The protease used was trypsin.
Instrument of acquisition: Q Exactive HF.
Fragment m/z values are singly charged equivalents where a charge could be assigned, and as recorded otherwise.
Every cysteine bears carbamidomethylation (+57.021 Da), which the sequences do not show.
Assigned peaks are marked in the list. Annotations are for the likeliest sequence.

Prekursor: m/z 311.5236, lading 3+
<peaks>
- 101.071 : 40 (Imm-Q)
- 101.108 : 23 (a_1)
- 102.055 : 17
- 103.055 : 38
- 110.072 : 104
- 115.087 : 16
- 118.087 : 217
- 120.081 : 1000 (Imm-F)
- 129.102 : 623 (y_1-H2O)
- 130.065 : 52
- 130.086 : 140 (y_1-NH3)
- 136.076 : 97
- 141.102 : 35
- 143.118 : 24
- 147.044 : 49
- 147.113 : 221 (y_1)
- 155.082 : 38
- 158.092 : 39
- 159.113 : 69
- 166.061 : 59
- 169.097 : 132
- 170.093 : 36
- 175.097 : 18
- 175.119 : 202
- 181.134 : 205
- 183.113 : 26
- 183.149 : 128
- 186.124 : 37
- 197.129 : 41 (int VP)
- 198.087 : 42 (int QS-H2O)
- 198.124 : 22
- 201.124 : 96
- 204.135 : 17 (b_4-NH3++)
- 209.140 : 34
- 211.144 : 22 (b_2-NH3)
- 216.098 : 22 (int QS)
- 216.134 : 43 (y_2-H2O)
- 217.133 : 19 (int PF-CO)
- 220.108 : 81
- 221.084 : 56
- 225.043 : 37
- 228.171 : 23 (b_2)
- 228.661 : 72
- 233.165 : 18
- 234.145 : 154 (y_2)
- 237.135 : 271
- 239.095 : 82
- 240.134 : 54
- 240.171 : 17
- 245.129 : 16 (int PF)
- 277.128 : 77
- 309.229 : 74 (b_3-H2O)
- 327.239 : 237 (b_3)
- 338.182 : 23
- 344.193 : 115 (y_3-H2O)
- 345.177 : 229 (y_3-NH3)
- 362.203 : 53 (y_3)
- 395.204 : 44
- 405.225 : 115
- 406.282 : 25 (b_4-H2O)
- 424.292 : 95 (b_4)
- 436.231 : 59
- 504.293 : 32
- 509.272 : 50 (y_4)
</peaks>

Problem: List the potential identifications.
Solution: KVVPFQSK (99%)

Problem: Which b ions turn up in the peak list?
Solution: b2, b3 and b4.

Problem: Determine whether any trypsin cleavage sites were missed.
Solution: 1 missed, following K1.

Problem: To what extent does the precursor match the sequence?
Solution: Computed m/z 311.5236, giving -0.1 ppm error.